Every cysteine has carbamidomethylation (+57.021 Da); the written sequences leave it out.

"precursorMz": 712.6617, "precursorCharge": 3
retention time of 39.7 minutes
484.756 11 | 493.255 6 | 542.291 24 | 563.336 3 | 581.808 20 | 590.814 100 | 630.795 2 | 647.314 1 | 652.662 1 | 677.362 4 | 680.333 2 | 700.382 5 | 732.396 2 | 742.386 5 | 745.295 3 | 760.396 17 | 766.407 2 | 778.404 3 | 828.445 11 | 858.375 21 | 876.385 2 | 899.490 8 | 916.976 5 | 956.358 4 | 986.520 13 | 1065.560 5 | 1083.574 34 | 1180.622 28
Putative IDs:
1) T(ph)PKDS(ph)PGIPPSAGAHQLFR, 90%
Mods: phosphorylation on T1 and phosphorylation on S5; Formula: C88H140N26O32P2; Mass error: +1.4 ppm; Intensity explained: 85%; Bond coverage: 7 of 18; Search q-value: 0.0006; Observed mass: 2134.963 Da; Residues the ladder does not order: T1-I8, G13-A14, Q16-R19
Identified fragments:
484.756  y9-H2O 2+
542.291  y10 2+
563.336  y4
581.808  y11-H2O 2+
590.814  y11 2+
700.382  y5
745.295  b7-H3PO4
828.445  y7
858.375  b8-H3PO4
899.490  y8
956.358  b8
986.520  y9
1065.560  y10-H2O
1083.574  y10
1180.622  y11

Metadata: This sample is of Homo sapiens origin. Experimental condition: strain: MV4-11; material: acute myeloid leukaemia cell line cells; health: acute myeloid leukaemia; treatment: cytarabine; dose: 2 µM; time: 6 h; extract: phosphopeptide enrichment (TiO2). Proteolytic enzyme: trypsin. The spectra were recorded on Q Exactive.